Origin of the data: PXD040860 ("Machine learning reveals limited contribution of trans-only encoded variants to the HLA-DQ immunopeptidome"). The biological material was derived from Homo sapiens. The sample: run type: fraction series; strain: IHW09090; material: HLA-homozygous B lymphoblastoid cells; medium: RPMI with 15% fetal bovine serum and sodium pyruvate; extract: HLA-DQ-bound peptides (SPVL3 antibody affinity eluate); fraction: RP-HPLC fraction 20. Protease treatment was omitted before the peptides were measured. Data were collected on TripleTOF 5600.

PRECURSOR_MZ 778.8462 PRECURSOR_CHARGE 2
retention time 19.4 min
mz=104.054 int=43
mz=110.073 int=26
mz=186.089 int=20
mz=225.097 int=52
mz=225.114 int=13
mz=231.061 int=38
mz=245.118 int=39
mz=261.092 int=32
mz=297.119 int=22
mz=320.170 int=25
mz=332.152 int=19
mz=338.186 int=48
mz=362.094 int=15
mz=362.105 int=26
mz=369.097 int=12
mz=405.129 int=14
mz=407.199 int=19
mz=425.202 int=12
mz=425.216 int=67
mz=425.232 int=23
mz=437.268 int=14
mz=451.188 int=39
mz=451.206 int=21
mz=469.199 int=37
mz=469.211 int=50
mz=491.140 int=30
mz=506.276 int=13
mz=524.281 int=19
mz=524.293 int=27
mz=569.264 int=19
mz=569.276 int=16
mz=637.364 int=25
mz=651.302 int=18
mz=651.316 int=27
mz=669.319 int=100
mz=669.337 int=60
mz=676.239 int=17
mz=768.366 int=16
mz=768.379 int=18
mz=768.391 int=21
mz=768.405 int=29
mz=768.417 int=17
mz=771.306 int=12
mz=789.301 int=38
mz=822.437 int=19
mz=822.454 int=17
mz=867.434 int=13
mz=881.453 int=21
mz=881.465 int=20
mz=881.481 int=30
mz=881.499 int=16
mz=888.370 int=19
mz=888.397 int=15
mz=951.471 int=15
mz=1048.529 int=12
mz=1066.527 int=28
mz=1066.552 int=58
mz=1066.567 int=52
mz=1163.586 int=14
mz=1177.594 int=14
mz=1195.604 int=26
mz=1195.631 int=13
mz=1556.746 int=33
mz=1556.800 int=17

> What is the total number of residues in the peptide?
14 residues.

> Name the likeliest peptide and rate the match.
DDMEGQLVSIHSPE
Probability: 0.99
Close rivals: -

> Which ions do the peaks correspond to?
{"669.319": "y6", "425.216": "SIHS internal", "1066.552": "y10", "104.054": "imm M", "245.118": "y2", "451.188": "y4-H2O", "789.301": "b7", "231.061": "b2", "469.199": "y4", "491.140": "b4", "651.316": "y6-H2O", "110.073": "imm H", "1195.604": "y11", "362.105": "b3", "768.391": "y7", "881.465": "y8", "888.370": "b8", "1177.594": "y11-H2O", "771.306": "b7-H2O", "1048.529": "y10-H2O"}

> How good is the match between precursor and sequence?
Against the calculated m/z of 778.8485, the error is -2.9 ppm.